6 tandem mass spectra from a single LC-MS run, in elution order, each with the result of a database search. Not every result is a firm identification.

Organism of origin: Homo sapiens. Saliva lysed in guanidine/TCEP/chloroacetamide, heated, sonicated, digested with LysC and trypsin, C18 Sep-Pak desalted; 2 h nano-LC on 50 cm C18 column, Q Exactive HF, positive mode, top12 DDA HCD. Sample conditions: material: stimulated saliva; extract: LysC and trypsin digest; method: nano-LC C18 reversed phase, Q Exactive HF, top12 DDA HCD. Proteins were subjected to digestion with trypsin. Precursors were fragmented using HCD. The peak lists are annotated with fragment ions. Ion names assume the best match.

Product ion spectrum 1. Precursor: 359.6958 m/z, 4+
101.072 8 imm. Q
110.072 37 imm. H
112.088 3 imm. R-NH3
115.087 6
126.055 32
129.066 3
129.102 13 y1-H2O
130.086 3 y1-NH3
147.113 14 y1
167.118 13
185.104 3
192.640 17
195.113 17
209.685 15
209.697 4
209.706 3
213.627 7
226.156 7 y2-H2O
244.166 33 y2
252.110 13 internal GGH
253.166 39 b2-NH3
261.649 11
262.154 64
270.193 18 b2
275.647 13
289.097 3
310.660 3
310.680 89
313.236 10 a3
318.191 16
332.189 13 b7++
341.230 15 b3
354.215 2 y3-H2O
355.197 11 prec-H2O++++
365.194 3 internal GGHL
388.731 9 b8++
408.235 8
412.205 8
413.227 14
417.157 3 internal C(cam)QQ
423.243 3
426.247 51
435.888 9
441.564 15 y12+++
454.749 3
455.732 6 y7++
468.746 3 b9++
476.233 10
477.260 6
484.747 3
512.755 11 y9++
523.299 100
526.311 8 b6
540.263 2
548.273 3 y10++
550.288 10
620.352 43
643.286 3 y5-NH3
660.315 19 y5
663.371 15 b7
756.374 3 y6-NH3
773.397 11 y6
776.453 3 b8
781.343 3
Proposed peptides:
* IRAAGGHLC(cam)QQPK [0.99]
Mods: carbamidomethylation on C9
Calculated mass: 1434.7514 Da
Precursor error: +1.9 ppm
Explained intensity: 38%
Protein: Mucin-5B (MUC5B, Q9HC84)
Position in protein: 1533-1545

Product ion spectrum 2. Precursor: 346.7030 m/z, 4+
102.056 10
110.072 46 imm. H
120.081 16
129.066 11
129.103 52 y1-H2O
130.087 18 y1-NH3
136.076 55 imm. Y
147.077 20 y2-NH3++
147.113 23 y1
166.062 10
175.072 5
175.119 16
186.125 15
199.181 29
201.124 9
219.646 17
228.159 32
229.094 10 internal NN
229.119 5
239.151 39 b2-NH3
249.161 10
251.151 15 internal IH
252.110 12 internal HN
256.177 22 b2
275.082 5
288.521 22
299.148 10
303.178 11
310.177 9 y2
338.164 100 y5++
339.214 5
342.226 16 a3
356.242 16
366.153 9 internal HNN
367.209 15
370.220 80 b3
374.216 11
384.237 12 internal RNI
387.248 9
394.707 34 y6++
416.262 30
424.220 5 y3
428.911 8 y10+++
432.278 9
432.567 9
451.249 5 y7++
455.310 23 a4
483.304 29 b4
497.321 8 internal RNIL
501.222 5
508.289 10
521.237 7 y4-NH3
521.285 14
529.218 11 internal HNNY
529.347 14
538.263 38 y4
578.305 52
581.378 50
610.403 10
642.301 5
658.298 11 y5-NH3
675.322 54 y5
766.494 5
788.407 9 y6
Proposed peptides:
* VRNILIHNNYK [0.99]
Mods: none
Calculated mass: 1382.7783 Da
Precursor error: +3.3 ppm
Explained intensity: 61%
Protein: Transmembrane protease serine 11D (TMPRSS11D, O60235)
Position in protein: 255-265

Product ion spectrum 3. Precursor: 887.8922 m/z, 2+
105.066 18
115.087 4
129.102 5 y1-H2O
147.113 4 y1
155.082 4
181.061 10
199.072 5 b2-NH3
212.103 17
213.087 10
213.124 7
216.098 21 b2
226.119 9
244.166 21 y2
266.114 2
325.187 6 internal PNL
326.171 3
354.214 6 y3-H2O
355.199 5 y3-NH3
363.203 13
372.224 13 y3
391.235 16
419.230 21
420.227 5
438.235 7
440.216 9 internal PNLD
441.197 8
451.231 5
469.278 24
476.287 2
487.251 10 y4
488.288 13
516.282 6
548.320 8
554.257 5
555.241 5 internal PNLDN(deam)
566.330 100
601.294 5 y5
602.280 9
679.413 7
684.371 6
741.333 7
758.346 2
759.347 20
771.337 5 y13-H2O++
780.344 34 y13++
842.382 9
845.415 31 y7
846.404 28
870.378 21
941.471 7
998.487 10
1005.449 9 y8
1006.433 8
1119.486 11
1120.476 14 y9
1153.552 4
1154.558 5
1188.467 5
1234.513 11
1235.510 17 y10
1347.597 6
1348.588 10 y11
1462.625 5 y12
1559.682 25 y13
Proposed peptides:
* SQPNLDN(deam)C(cam)PFNDQPK [0.60]
* SQPN(deam)LDNC(cam)PFNDQPK [0.25]
* SQPNLDNC(cam)PFN(deam)DQPK [0.15]
Protein: Cystatin-D (CST5, P28325)
Position in protein: 98-112

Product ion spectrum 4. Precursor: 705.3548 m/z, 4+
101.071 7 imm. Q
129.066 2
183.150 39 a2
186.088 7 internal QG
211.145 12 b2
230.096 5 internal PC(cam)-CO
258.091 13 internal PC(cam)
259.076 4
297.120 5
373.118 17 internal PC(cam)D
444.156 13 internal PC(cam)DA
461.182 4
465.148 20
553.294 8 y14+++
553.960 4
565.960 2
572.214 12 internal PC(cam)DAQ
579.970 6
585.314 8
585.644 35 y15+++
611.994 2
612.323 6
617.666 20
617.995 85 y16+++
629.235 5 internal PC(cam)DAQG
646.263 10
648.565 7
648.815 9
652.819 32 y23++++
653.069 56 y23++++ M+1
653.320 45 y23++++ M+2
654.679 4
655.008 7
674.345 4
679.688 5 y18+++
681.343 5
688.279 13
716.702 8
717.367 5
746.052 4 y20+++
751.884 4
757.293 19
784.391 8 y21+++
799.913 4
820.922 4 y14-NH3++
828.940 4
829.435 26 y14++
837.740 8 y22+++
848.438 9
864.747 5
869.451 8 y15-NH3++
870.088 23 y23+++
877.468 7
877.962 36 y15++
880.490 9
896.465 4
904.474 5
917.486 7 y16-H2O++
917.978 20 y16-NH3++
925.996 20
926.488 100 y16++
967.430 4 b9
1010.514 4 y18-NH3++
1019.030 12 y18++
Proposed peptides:
* PLPC(cam)DAQGQPPPC(cam)N(deam)RPGFVTVTRPR [0.90]
Mods: carbamidomethylation on C4, carbamidomethylation on C13 and deamidation on N14
Calculated mass: 2817.3803 Da
Precursor error: +3.5 ppm
Explained intensity: 73%
Protein: Mucin-5B (MUC5B, Q9HC84)
Position in protein: 5448-5472

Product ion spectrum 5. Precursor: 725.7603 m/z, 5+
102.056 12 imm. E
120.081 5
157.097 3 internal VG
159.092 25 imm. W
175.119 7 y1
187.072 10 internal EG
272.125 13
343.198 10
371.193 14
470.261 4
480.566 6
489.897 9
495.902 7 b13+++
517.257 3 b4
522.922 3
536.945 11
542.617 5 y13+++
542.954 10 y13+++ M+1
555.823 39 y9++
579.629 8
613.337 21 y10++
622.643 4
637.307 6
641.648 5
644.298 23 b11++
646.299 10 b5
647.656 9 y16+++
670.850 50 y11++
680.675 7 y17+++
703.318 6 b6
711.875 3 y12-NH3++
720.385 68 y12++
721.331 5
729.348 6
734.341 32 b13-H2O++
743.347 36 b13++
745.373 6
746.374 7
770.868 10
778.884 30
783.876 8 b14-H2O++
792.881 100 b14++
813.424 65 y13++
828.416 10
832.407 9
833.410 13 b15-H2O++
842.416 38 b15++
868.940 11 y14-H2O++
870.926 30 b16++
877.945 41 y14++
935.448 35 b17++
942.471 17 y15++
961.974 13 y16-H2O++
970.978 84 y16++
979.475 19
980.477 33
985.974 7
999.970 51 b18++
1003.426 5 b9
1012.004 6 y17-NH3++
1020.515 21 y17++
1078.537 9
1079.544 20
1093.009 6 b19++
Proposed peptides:
* RC(cam)VTEGQGDRQPTVVGEEWVDDHSRETVILR at M+1 [0.90]
Mods: carbamidomethylation on C2
Calculated mass: 3622.7547 Da
Explained intensity: 78%
Protein: Cornulin (CRNN, Q9UBG3)
Position in protein: 424-454

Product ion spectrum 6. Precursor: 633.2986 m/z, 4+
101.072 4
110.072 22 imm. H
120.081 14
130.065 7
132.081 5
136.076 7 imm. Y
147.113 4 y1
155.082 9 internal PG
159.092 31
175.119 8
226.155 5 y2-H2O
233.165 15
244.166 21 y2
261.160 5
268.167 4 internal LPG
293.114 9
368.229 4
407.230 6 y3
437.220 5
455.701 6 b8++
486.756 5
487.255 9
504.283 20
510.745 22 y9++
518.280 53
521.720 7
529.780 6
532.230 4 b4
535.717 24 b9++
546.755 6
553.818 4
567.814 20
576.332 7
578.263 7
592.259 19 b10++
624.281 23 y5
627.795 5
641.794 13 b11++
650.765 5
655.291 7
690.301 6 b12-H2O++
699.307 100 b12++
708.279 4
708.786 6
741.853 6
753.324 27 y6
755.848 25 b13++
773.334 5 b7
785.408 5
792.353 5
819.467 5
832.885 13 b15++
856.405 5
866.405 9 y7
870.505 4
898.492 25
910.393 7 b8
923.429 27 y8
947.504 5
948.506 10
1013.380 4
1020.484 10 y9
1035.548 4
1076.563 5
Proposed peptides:
* TC(cam)RNPSGHC(cam)LVDLPGLEGC(cam)YPK [0.99]
Mods: carbamidomethylation on C2, carbamidomethylation on C9 and carbamidomethylation on C19
Calculated mass: 2529.1563 Da
Precursor error: +3.6 ppm
Explained intensity: 54%
Protein: Mucin-5B (MUC5B, Q9HC84)
Position in protein: 1178-1199